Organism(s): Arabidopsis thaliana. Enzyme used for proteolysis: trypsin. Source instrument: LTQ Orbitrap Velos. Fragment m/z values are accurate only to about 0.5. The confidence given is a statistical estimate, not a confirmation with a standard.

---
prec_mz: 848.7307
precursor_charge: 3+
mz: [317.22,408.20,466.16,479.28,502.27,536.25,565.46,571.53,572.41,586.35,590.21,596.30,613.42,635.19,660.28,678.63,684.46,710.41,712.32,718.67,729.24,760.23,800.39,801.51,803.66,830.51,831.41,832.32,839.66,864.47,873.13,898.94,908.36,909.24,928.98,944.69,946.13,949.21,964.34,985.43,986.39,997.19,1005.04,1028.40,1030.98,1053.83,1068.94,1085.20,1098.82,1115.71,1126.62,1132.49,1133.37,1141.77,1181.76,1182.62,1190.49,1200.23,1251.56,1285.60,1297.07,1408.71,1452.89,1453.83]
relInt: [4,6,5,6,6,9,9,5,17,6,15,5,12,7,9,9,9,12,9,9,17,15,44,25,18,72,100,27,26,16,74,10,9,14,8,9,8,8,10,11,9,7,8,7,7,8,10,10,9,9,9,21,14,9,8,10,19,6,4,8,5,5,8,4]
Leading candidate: TLVSNDVAPSNWQFGQTYQGGQF
Reliability: 90%
Chemical formula: C114H162N30O37; Calculated monoisotopic mass: 2543.1717 Da; Mass error: -0.6 ppm; Explained intensity: 27%; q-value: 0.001; Source protein: Expansin-A8 (EXPA8, O22874); Measured neutral mass: 2543.170 Da; Residues whose order the peaks leave open: T1-V7, A8-Q13, G15-Q16, T17-Y18, G20-Q22
Assigned peaks: 408.20 (y4), 536.25 (y5), 712.32 (b7-NH3), 729.24 (b7), 800.39 (y7 or b8), 873.13 (b16(2+)), 985.43 (y9), 1005.04 (b18(2+)), 1068.94 (b19(2+)), 1132.49 (y10), 1133.37 (y10 isotope), 1190.49 (b22(2+))